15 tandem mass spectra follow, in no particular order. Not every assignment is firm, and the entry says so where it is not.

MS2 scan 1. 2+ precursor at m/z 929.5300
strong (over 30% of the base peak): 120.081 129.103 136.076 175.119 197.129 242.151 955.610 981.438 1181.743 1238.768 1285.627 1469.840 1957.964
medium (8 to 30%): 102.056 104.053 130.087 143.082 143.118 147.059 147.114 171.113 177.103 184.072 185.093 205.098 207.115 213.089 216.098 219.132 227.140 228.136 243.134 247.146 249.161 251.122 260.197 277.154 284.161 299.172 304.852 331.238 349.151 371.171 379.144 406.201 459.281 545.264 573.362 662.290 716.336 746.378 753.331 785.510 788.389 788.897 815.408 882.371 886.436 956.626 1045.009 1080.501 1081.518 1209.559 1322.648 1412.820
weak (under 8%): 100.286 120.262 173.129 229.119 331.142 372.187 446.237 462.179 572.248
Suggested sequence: AAVFGC[+71.0371]GP[+15.9949]IGLLVIEALK, tentative
Fragment assignments:
m/z 102.06: E immonium
m/z 120.08: F immonium
m/z 129.10: y1-H2O
m/z 130.09: y1-NH3
m/z 143.08: b2
m/z 147.11: y1
m/z 242.15: b3
m/z 260.20: y2
m/z 284.16: internal GP[+15.9949]I
m/z 331.24: y3
m/z 379.14: internal FGC[+71.0371]
m/z 446.24: b5
m/z 573.36: y5
m/z 785.51: y7
m/z 955.61: y9
m/z 1181.74: y11
m/z 1238.77: y12
m/z 1412.82: y13
m/z 1469.84: y14

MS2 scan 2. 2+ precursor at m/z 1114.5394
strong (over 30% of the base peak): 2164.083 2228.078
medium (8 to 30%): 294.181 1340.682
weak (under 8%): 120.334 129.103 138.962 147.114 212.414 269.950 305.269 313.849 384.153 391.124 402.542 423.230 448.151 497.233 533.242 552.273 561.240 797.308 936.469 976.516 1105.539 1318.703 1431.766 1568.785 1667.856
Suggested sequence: M(ox)ENGIVDLPATLAEALEEFK + a sodium ion in place of a proton (+21.982 Da) (site open), fairly confident
Fragment assignments:
m/z 129.10: y1-H2O
m/z 147.11: y1
m/z 294.18: y2
m/z 384.15: b4-CH4SO
m/z 391.12: b3
m/z 423.23: y3
m/z 448.15: b4
m/z 497.23: b5-CH4SO
m/z 533.24: a5
m/z 552.27: y4
m/z 561.24: b5
m/z 797.31: b7
m/z 936.47: y8
m/z 976.52: y18 2+
m/z 1105.54: precursor-H2O 2+
m/z 1318.70: y12
m/z 1431.77: y13
m/z 1568.79: y14
m/z 1667.86: y15
m/z 2228.08: precursor

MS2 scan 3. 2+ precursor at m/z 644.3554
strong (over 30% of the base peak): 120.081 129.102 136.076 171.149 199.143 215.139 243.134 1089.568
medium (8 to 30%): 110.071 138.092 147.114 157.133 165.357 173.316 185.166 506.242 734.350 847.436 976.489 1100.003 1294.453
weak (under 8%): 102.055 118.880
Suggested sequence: VVIELVESE(me)EK, tentative; or VVIELVESEE(me)K, tentative
Positional isomers that this scan does not fully resolve.
Fragment assignments for the leading candidate:
m/z 102.06: E immonium
m/z 129.10: y1-H2O
m/z 147.11: y1
m/z 171.15: a2
m/z 199.14: b2
m/z 215.14: internal IE-CO
m/z 243.13: internal IE
m/z 506.24: y4
m/z 734.35: y6
m/z 847.44: y7
m/z 976.49: y8
m/z 1089.57: y9

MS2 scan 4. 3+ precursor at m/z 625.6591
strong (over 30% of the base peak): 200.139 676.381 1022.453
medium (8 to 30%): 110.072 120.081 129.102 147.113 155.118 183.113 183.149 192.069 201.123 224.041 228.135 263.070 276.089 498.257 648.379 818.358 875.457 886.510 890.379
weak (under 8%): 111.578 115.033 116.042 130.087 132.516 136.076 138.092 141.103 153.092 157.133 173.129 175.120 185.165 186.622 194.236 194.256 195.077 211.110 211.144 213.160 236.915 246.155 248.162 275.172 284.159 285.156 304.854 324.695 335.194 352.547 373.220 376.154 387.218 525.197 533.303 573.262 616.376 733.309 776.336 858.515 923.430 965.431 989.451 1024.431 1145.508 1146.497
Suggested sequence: YRISGVPIVNNEE(me)DQK, doubtful; or YRISGVPIVNNE(me)EDQK, doubtful; or YRISGVPIVNNEED(me)QK, doubtful
Positional isomers that this scan does not fully resolve.
Fragment assignments for the leading candidate:
m/z 129.10: y1-H2O
m/z 130.09: y1-NH3
m/z 136.08: Y immonium
m/z 147.11: y1
m/z 275.17: y2
m/z 387.22: b7 2+
m/z 648.38: a6
m/z 676.38: b6
m/z 776.34: y6
m/z 858.52: a8
m/z 886.51: b8
m/z 890.38: y7
m/z 989.45: y8

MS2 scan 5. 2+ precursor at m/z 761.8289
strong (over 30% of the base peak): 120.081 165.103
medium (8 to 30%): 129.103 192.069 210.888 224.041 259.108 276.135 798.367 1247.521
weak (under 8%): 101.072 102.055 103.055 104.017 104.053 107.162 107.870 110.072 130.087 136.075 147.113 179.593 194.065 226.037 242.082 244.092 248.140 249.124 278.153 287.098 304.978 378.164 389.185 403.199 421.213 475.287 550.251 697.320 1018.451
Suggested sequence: FQDNGYTFEE(me)MK, fairly confident; or FQDNGYTFE(me)EMK, doubtful
Positional isomers that this scan does not fully resolve.
Fragment assignments for the leading candidate:
m/z 101.07: Q immonium
m/z 102.06: E immonium
m/z 104.05: M immonium
m/z 120.08: F immonium
m/z 129.10: y1-H2O
m/z 130.09: y1-NH3
m/z 136.08: Y immonium
m/z 147.11: y1
m/z 244.09: internal QD
m/z 248.14: a2
m/z 249.12: internal TF
m/z 259.11: b2-NH3
m/z 276.14: b2
m/z 278.15: y2
m/z 287.10: internal DNG
m/z 378.16: internal TFE
m/z 403.20: y3-H2O
m/z 421.21: y3
m/z 550.25: y4
m/z 697.32: y5
m/z 798.37: y6
m/z 1018.45: y8
m/z 1247.52: y10

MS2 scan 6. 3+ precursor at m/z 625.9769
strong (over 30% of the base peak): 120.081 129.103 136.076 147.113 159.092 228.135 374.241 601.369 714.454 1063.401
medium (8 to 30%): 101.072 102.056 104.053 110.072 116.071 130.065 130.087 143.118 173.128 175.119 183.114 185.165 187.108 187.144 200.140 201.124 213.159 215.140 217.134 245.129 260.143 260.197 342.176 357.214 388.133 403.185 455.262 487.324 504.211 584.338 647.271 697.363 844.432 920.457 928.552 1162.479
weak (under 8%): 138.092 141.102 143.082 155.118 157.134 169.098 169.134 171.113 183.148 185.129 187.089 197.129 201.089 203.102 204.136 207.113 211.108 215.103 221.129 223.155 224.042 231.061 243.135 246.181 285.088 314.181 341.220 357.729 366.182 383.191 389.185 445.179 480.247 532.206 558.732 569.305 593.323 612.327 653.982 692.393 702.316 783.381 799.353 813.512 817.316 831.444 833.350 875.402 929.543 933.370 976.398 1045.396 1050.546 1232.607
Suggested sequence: MKEDE(me)WDDVININLK, fairly confident
Fragment assignments:
m/z 102.06: E immonium
m/z 104.05: M immonium
m/z 129.10: y1-H2O
m/z 130.09: y1-NH3
m/z 147.11: y1
m/z 159.09: W immonium
m/z 260.14: b2
m/z 260.20: y2
m/z 341.22: internal INI
m/z 342.18: internal NIN
m/z 357.21: y3-NH3
m/z 357.73: y6 2+
m/z 374.24: y3
m/z 388.13: internal EDE(me)
m/z 389.19: b3
m/z 455.26: internal ININ
m/z 487.32: y4
m/z 504.21: b4
m/z 532.21: b8 2+
m/z 584.34: y5-NH3
m/z 601.37: y5
m/z 647.27: b5
m/z 714.45: y6
m/z 813.51: y7
m/z 833.35: b6
m/z 928.55: y8
m/z 1045.40: b8-H2O
m/z 1063.40: b8
m/z 1162.48: b9

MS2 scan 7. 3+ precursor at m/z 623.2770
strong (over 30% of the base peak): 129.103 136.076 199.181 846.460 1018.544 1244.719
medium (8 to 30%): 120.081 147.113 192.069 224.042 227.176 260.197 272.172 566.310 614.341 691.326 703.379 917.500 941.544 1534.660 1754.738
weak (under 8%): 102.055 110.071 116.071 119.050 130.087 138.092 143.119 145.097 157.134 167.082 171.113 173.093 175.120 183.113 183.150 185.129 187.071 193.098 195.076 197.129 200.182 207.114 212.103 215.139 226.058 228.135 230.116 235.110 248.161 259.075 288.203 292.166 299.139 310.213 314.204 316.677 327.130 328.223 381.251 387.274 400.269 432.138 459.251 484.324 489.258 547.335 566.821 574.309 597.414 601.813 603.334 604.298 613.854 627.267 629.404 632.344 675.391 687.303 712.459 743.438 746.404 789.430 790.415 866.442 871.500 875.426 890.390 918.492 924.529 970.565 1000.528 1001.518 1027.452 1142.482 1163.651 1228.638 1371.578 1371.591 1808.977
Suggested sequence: IGYYTQDHSEMN(-nh3)GELK, leaning
Fragment assignments:
m/z 102.06: E immonium
m/z 110.07: H immonium
m/z 129.10: y1-H2O
m/z 130.09: y1-NH3
m/z 136.08: Y immonium
m/z 143.12: a2
m/z 147.11: y1
m/z 171.11: b2
m/z 260.20: y2
m/z 627.27: y11-NH3 2+
m/z 890.39: y8
m/z 1027.45: y9
m/z 1142.48: y10
m/z 1371.59: y12
m/z 1534.66: y13
m/z 1754.74: y15

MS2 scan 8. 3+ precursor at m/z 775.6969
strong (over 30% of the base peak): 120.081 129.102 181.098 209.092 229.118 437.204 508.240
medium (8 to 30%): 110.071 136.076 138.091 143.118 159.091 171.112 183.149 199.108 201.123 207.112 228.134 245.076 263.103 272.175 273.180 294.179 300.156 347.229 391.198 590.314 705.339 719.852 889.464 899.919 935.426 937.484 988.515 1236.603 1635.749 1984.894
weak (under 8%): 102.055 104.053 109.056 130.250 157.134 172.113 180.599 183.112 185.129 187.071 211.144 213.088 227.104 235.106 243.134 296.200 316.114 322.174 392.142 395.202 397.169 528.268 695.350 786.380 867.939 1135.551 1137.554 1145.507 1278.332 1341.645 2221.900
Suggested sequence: EPIDAYFDHTM(ox)VIADNESLK selected as M+1, confident
Fragment assignments:
m/z 102.06: a1
m/z 104.05: M immonium
m/z 110.07: H immonium
m/z 120.08: F immonium
m/z 129.10: y1-H2O
m/z 136.08: Y immonium
m/z 157.13: internal IA-CO
m/z 183.11: internal SL-H2O
m/z 183.15: internal PI-CO
m/z 185.13: internal IA
m/z 187.07: internal DA
m/z 199.11: a2
m/z 201.12: internal SL
m/z 207.11: internal AY-CO
m/z 209.09: b2-H2O
m/z 211.14: internal PI
m/z 227.10: b2
m/z 229.12: internal ID
m/z 235.11: internal AY
m/z 263.10: internal FD
m/z 300.16: internal IDA
m/z 322.17: b3-H2O
m/z 347.23: y3
m/z 437.20: b4-H2O
m/z 508.24: b5-H2O
m/z 590.31: y5
m/z 705.34: y6
m/z 889.46: y8
m/z 899.92: y15 2+
m/z 935.43: y16 2+
m/z 988.52: y9
m/z 1135.55: y10
m/z 1236.60: y11
m/z 1635.75: y14
m/z 1984.89: y17

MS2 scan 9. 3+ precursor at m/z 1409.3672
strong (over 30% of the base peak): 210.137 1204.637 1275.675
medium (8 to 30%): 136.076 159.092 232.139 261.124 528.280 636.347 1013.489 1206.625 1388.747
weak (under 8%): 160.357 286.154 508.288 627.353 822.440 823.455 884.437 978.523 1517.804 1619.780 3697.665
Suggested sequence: EIVWVQEEPQNM(ox)GAWGYISPYLTEIAPEGVSVQYIGR selected as M+1, tentative; or EIVWVQEEPQNMGAW(ox)GYISPYLTEIAPEGVSVQYIGR selected as M+1, doubtful
Positional isomers that this scan does not fully resolve.
Fragment assignments for the leading candidate:
m/z 136.08: Y immonium
m/z 159.09: W immonium
m/z 232.14: y2
m/z 261.12: internal PY
m/z 286.15: internal VW
m/z 508.29: y4
m/z 528.28: b4
m/z 627.35: b5
m/z 636.35: y5
m/z 822.44: y7
m/z 884.44: b7
m/z 978.52: y9
m/z 1013.49: b8
m/z 1204.64: y11
m/z 1206.63: y22 2+
m/z 1275.68: y12
m/z 1388.75: y13
m/z 1517.80: y14

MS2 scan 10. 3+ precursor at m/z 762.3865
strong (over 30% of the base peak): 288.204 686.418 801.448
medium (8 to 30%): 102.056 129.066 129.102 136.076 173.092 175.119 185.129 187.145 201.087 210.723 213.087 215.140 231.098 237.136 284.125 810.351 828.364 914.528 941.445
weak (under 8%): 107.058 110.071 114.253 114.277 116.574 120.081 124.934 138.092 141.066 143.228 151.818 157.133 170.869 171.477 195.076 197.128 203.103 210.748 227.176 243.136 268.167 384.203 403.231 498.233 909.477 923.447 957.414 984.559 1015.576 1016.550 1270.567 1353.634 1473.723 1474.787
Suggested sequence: LASHSC[+71.0371]GTIEAETIN[+0.9840]GLIDLR, fairly confident
Fragment assignments:
m/z 102.06: E immonium
m/z 110.07: H immonium
m/z 157.13: a2
m/z 173.09: internal EA-CO
m/z 175.12: y1
m/z 185.13: b2
m/z 187.15: internal TI-CO
m/z 197.13: internal TI-H2O
m/z 201.09: internal EA
m/z 203.10: internal ET-CO
m/z 213.09: internal ET-H2O
m/z 215.14: internal TI
m/z 227.18: internal LI
m/z 231.10: internal ET
m/z 243.14: internal IE
m/z 288.20: y2
m/z 403.23: y3
m/z 686.42: y6
m/z 801.45: y7
m/z 810.35: b8-H2O
m/z 828.36: b8
m/z 914.53: y8
m/z 923.45: b9-H2O
m/z 941.45: b9
m/z 1015.58: y9
m/z 1270.57: b12
m/z 1353.63: b13-H2O

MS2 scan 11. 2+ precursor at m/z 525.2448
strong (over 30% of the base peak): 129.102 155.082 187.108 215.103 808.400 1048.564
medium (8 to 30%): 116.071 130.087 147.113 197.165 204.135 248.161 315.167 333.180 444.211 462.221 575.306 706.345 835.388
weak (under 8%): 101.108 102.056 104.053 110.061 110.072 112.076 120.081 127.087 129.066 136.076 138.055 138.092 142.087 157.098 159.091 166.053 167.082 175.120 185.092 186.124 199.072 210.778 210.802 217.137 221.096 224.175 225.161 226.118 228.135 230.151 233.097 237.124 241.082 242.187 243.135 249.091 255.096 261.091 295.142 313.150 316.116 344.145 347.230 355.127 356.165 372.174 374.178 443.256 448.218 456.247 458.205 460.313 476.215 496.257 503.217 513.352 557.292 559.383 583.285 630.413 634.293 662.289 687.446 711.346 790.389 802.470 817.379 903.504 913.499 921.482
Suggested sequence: AE(me)EMIEEGK, fairly confident
Fragment assignments:
m/z 101.11: K immonium
m/z 102.06: E immonium
m/z 104.05: M immonium
m/z 129.10: y1-H2O
m/z 130.09: y1-NH3
m/z 147.11: y1
m/z 186.12: y2-H2O
m/z 187.11: a2
m/z 204.14: y2
m/z 215.10: b2
m/z 315.17: y3-H2O
m/z 316.12: internal EEG
m/z 333.18: y3
m/z 344.15: b3
m/z 356.17: internal EMI-H2O
m/z 372.17: internal IEE
m/z 374.18: internal EMI
m/z 444.21: y4-H2O
m/z 462.22: y4
m/z 503.22: internal EMIE
m/z 557.29: y5-H2O
m/z 575.31: y5
m/z 706.35: y6
m/z 817.38: y7-H2O
m/z 835.39: y7

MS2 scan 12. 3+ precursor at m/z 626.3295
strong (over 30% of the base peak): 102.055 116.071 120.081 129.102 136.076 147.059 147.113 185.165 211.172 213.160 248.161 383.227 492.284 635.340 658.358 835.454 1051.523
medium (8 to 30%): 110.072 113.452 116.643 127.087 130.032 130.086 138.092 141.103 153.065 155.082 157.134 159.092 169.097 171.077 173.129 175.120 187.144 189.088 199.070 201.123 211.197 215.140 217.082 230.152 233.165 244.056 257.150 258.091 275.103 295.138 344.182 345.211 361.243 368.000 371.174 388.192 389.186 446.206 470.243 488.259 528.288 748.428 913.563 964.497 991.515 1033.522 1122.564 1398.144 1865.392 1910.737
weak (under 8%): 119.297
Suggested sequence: IVC[+71.0371]TIGPASESIE[+14.0157]MLTK, tentative
Fragment assignments:
m/z 102.06: E immonium
m/z 116.07: y2-NH3 2+
m/z 127.09: internal GP-CO
m/z 129.10: y1-H2O
m/z 130.09: y1-NH3
m/z 141.10: internal PA-CO
m/z 147.11: y1
m/z 155.08: internal GP
m/z 169.10: internal PA
m/z 173.13: internal SI-CO
m/z 185.17: a2
m/z 187.14: internal TI-CO
m/z 189.09: internal SE-CO
m/z 199.07: internal SE-H2O
m/z 201.12: internal SI
m/z 213.16: b2
m/z 215.14: internal TI
m/z 217.08: internal SE
m/z 230.15: y2-H2O
m/z 248.16: y2
m/z 257.15: internal IE[+14.0157]
m/z 275.10: internal E[+14.0157]M
m/z 344.18: internal SIE[+14.0157]
m/z 361.24: y3
m/z 371.17: internal C[+71.0371]TI-H2O
m/z 388.19: internal IE[+14.0157]M
m/z 389.19: internal C[+71.0371]TI
m/z 446.21: internal C[+71.0371]TIG
m/z 470.24: b4-H2O
m/z 488.26: b4
m/z 492.28: y4
m/z 635.34: y5
m/z 658.36: b6
m/z 748.43: y6
m/z 835.45: y7
m/z 964.50: y8
m/z 1033.52: y9-H2O
m/z 1051.52: y9
m/z 1122.56: y10

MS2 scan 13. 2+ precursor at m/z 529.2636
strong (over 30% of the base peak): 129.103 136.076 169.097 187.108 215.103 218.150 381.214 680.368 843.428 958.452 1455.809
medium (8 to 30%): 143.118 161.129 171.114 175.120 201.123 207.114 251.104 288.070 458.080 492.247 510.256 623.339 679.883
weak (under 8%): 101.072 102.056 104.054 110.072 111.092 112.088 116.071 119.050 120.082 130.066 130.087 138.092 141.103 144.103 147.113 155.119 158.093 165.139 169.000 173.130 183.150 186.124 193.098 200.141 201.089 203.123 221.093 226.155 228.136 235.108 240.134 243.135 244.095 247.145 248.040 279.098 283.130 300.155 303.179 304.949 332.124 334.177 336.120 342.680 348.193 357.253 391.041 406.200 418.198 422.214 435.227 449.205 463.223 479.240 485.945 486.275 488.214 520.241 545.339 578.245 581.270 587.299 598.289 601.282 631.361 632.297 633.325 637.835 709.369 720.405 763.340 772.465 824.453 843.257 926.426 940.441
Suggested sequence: none found

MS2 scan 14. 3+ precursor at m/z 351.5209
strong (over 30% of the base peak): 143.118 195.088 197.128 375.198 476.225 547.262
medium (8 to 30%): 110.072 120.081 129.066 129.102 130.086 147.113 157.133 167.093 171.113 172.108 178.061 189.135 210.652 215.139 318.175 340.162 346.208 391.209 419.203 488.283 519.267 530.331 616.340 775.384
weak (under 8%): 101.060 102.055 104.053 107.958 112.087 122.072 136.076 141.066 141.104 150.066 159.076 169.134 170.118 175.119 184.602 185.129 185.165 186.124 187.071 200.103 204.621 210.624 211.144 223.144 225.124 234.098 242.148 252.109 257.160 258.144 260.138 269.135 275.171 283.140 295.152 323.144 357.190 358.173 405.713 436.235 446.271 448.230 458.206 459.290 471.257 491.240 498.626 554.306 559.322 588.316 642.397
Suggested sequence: EIGHGALGE(me)R, tentative; or EIGHGALGER(me), tentative
Positional isomers that this scan does not fully resolve.
Fragment assignments for the leading candidate:
m/z 102.06: a1
m/z 110.07: H immonium
m/z 112.09: R-NH3 immonium
m/z 175.12: y1
m/z 215.14: a2
m/z 225.12: b2-H2O
m/z 242.15: internal GAL
m/z 252.11: internal GHG
m/z 283.14: b6 2+
m/z 318.18: y2
m/z 323.14: internal GHGA
m/z 357.19: y3-H2O
m/z 358.17: y3-NH3
m/z 375.20: y3
m/z 405.71: y8 2+
m/z 419.20: b4-H2O
m/z 471.26: y4-NH3
m/z 476.23: b5-H2O
m/z 488.28: y4
m/z 547.26: b6-H2O
m/z 559.32: y5
m/z 616.34: y6

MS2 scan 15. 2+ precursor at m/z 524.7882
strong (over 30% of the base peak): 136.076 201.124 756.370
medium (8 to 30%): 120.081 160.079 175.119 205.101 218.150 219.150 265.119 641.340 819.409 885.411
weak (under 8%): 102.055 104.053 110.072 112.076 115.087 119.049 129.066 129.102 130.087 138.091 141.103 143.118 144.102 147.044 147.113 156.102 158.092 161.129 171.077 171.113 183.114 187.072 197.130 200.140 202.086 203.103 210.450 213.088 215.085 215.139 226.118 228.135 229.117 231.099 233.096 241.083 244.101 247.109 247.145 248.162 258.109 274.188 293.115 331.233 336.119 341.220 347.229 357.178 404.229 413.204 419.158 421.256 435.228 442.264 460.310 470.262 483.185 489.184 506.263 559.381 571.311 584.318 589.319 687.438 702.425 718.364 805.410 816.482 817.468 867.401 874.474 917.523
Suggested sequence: not identified

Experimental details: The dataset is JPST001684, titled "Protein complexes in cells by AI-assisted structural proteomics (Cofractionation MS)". Sample from Bacillus subtilis subsp. subtilis str. 168. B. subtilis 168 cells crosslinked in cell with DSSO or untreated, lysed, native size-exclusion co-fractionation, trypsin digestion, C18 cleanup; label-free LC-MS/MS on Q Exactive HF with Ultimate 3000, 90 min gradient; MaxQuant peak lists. For digestion, trypsin was used.